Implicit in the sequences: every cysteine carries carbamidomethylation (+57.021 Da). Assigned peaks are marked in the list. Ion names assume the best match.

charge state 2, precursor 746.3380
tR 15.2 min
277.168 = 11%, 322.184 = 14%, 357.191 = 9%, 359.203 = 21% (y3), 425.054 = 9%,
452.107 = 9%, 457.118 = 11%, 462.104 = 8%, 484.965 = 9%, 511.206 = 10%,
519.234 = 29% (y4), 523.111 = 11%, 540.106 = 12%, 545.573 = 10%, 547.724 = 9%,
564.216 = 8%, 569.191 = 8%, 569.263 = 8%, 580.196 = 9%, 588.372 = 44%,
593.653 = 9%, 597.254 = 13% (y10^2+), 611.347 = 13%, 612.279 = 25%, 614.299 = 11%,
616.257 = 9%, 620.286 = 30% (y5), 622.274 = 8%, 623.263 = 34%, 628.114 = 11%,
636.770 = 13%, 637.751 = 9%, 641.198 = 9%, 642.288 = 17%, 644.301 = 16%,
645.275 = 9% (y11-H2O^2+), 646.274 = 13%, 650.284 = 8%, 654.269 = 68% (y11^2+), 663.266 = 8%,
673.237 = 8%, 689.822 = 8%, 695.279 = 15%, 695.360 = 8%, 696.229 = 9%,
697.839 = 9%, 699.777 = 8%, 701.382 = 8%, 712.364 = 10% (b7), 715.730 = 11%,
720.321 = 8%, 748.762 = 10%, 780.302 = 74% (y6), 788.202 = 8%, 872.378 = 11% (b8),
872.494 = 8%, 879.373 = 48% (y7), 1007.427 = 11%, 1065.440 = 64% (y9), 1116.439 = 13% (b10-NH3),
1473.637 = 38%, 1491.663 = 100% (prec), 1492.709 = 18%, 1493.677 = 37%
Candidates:
1) ALNQGEVCTCPSR (firm)
PTMs: only the fixed ones
Formula: C58H98N20O22S2
Matched intensity: 43%
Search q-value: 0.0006
Source protein: Aldehyde dehydrogenase (CCNA_03695, A0A0H3CCV8)
Protein's organism: Caulobacter vibrioides
Measured neutral mass: 1490.661 Da
Stretches of unproven order: A1-L2, G5-E6, P11-R13

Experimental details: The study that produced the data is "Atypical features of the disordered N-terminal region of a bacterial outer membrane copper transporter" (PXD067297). The sample was prepared from Caulobacter vibrioides NA1000. The sample: strain: NA1000; medium: PYE. The sample was digested using trypsin. What were the spectra measured on? timsTOF Pro.